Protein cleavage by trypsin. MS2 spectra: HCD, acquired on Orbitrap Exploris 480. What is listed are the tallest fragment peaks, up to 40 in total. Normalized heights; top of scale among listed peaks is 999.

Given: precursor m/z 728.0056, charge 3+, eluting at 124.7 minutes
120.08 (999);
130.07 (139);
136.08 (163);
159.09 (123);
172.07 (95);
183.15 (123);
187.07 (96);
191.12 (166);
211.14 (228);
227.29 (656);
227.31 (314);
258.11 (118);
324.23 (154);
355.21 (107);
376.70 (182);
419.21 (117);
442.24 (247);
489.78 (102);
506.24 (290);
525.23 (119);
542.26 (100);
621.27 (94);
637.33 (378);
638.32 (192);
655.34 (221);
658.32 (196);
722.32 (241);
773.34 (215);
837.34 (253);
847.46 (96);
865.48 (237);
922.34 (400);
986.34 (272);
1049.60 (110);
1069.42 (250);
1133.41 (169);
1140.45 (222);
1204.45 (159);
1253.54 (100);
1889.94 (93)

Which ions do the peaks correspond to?
mz,ion
419.21,y3 +PM[Oxidation]R
506.24,y4 +S
621.27,y5 +D
722.32,y6 +T
837.34,y7 +D
986.34,y8 +C[Methylthio]
1133.41,y9 +F
1204.45,y10 +A
187.07,b2 +EG
258.11,b3 +A
542.26,b6 +LGN
655.34,b7 +I
865.48,b9 +PI
1049.60,b11 +IA
355.21,y3-CH4SO
442.24,y4-CH4SO
658.32,y6-CH4SO
773.34,y7-CH4SO
922.34,y8-CH4SO
1069.42,y9-CH4SO
1140.45,y10-CH4SO
1253.54,y11-CH4SO
525.23,b6-NH3
637.33,b7-H2O
638.32,b7-NH3
847.46,b9-H2O
172.07,int. GN
183.15,int. IP-CO
211.14,int. IP
324.23,int. IPI
120.08,Imm-F

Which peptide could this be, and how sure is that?
EGALGNIPIIAFC[Methylthio]DTDSPM[Oxidation]R [almost certain]

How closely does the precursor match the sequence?
The expected m/z is 728.0041, making the error +2.1 ppm.

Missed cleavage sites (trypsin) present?
Missed sites: 0.

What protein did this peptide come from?
Small ribosomal subunit protein uS2z (RPSaA, Q08682), residues 140 to 159 (other genes whose proteins hold it: 1).